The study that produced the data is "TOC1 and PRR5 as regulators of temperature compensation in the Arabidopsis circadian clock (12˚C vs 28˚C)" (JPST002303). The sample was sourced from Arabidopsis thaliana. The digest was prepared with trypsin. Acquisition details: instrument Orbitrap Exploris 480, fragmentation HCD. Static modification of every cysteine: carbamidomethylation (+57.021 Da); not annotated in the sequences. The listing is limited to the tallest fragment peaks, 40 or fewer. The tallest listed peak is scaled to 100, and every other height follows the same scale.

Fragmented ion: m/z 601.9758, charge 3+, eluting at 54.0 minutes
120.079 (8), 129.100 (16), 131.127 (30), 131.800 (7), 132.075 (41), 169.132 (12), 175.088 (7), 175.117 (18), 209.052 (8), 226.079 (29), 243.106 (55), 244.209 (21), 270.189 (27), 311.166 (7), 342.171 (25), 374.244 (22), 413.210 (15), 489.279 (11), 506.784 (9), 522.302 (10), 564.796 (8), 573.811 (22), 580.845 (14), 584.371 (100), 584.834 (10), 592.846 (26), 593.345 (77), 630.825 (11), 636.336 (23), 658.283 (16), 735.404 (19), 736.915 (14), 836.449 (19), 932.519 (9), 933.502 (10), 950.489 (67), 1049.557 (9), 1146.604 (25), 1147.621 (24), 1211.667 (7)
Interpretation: NQVAMNPVNTVFDAKR - 99%
Elemental formula: C77H126N24O24S
Theoretical neutral mass: 1802.9098 Da
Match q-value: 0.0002
Ions assigned: {"120.079": "imm. F", "175.117": "y1", "226.079": "b2-NH3", "243.106": "b2", "311.166": "internal NPV", "342.171": "b3", "374.244": "y3", "413.210": "b4", "564.796": "y10-H2O^2", "573.811": "y10^2", "630.825": "y11^2", "636.336": "y5", "658.283": "b6", "735.404": "y6", "836.449": "y7", "950.489": "y8", "1049.557": "y9", "1146.604": "y10"}